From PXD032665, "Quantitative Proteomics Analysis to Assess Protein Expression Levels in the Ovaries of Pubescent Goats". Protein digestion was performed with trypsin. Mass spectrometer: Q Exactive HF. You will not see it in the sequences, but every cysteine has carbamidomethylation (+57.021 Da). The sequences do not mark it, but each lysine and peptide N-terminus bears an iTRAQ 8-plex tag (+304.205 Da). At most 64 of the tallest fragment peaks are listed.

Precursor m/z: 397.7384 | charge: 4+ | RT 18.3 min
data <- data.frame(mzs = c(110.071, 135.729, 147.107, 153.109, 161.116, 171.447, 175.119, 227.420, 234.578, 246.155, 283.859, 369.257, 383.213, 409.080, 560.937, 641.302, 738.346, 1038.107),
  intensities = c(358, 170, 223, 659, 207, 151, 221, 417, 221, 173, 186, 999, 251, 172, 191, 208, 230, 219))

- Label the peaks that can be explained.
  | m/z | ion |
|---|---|
| 175.12 | y(1)+ +R |
| 246.16 | y(2)+ +A |
| 383.21 | y(3)+ +H |
| 641.30 | y(5)+ +EE |
| 738.35 | y(6)+ +P |
| 369.26 | b(1)++ +K |
| 110.07 | immonium H |

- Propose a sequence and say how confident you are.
  KLPEEHAR
Chance of being right: 0.99

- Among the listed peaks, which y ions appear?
  y1, y2, y3, y5 and y6.

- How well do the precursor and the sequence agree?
  Computed m/z 397.7411, giving -6.9 ppm error.

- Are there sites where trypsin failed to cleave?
  1 in total, after K1.

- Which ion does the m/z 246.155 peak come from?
  You are looking at y(2)+ at m/z 246.155, which corresponds to the last 2 residues (AR), charge 1+.